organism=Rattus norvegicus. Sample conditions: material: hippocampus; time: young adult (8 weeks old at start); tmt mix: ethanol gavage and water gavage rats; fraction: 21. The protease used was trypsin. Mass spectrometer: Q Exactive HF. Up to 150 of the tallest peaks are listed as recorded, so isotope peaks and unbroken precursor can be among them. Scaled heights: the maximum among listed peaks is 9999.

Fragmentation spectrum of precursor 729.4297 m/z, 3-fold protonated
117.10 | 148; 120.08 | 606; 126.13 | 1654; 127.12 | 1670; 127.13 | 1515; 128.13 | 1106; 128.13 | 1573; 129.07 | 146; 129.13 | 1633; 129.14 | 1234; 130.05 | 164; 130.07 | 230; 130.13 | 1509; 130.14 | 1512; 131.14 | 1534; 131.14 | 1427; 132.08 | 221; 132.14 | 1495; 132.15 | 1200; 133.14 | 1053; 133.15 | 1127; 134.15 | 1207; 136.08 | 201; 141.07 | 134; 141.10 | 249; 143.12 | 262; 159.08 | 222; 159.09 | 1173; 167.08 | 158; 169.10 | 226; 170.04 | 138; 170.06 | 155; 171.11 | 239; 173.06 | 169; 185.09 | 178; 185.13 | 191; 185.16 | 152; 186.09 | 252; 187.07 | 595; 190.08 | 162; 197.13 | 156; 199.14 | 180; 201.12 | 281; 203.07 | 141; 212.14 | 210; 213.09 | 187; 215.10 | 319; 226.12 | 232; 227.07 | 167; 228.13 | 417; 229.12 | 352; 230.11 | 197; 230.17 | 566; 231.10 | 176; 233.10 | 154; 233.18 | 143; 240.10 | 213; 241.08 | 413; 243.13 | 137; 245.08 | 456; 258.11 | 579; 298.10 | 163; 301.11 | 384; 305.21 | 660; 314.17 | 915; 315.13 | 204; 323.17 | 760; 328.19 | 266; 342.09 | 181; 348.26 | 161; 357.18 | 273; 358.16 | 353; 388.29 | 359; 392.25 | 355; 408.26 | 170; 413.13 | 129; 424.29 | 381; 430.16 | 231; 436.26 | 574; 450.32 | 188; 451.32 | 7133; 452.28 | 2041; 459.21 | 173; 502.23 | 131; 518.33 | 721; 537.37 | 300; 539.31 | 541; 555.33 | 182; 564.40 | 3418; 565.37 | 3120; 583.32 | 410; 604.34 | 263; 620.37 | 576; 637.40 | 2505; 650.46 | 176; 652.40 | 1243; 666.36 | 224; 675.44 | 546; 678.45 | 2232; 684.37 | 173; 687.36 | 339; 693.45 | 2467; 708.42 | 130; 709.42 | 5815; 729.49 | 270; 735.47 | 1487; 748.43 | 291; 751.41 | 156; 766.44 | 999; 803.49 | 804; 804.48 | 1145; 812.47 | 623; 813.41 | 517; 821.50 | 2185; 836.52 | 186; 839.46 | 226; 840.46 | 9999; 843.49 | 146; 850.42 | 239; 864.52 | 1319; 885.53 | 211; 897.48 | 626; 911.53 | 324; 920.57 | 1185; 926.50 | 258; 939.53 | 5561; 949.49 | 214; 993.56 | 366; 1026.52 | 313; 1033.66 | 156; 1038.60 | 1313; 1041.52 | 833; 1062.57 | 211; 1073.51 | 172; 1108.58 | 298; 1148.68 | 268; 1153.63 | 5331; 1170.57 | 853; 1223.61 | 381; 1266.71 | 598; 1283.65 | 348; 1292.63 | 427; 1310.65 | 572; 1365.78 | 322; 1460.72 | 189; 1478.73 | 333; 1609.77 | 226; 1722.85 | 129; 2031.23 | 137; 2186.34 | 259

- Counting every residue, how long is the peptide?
  The peptide has 14 residues.

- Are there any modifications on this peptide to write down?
  Yes. The peptide carries the following: a TMTpro tag on the N-terminus and a TMTpro tag on K14.

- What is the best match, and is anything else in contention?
  [+304.2071]-SFLGMVVDIVQELK[+304.2071] (very high)

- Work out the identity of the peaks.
  y1 at 451.32, y2 at 564.40, y3 at 693.45, y4 at 821.50, y5 at 920.57, y6 at 1033.66, y7 at 1148.68, b1 at 392.25, b2 at 539.31, b3 at 652.40, b4 at 709.42, b5 at 840.46, b6 at 939.53, b7 at 1038.60, b8 at 1153.63, b9 at 1266.71, b10 at 1365.78, y3-H2O at 675.44, y4-H2O at 803.49, y4-NH3 at 804.48, a5 at 812.47, a6 at 911.53, LG-CO internal at 143.12, LG internal at 171.11, VV internal at 199.14, DI-CO internal at 201.12, VD internal at 215.10, VQ internal at 228.13, DI internal at 229.12, QE-CO internal at 230.11, QE-H2O internal at 240.10, EL internal at 243.13, QE internal at 258.11, VVD internal at 314.17, VDI internal at 328.19, VQE internal at 357.18, immonium F at 120.08, cleaved tag at 305.21, tag reporter at 126.13, tag reporter at 127.12, tag reporter at 127.13, tag reporter at 128.13, tag reporter at 128.13, tag reporter at 129.13, tag reporter at 129.14, tag reporter at 130.13, tag reporter at 130.14, tag reporter at 131.14, tag reporter at 131.14, tag reporter at 132.14, tag reporter at 132.15, tag reporter at 133.14, tag reporter at 133.15, tag reporter at 134.15

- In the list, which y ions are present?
  y1, y2, y3, y4, y5, y6 and y7.

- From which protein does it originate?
  Pyridoxal kinase (Pdxk, O35331), residues 89 to 102.

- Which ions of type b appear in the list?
  b1, b2, b3, b4, b5, b6, b7, b8, b9 and b10.